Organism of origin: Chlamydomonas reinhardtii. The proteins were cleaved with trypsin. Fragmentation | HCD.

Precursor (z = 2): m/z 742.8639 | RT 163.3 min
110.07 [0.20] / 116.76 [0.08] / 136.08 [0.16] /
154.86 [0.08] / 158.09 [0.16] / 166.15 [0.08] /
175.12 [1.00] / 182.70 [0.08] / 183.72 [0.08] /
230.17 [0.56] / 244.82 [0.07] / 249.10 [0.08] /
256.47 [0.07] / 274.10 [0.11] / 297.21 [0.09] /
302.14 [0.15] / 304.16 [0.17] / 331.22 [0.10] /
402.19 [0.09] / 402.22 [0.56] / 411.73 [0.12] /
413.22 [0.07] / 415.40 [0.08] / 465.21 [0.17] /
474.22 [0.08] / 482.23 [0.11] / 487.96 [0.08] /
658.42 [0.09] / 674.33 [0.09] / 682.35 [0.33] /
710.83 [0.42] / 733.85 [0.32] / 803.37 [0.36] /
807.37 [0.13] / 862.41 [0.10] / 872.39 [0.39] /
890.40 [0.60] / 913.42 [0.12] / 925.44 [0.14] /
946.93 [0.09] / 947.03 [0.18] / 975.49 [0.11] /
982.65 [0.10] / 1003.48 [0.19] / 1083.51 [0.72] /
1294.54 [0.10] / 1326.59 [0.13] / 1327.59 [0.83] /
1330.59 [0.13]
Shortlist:
- [TMT6plex]-GDGTGGESIYGSR, 0.99
Molecular formula: C58[13C]4H98N17[15N]O24
Precursor error: +1.8 ppm
Explained intensity: 61%
Bonds covered: 7 of 12
Protein: Peptidyl-prolyl cis-trans isomerase (CHLRE_06g284900v5, A8J282)
Protein positions: 126-138
Annotation: y1 = 175.12, y11 = 1083.51, b8 = 890.40, intact tag = 230.17, b2 = 402.22, b8-H2O = 872.39, b7 = 803.37, y6 = 682.35, parent-H2O++ = 733.85, b9 = 1003.48, y4-NH3 = 465.21, immonium Y = 136.08, y1-NH3 = 158.09, y3-NH3 = 302.14, y9 = 925.44, internal DGT = 274.10, a9 = 975.49, y4 = 482.23, a8 = 862.41, b6 = 674.33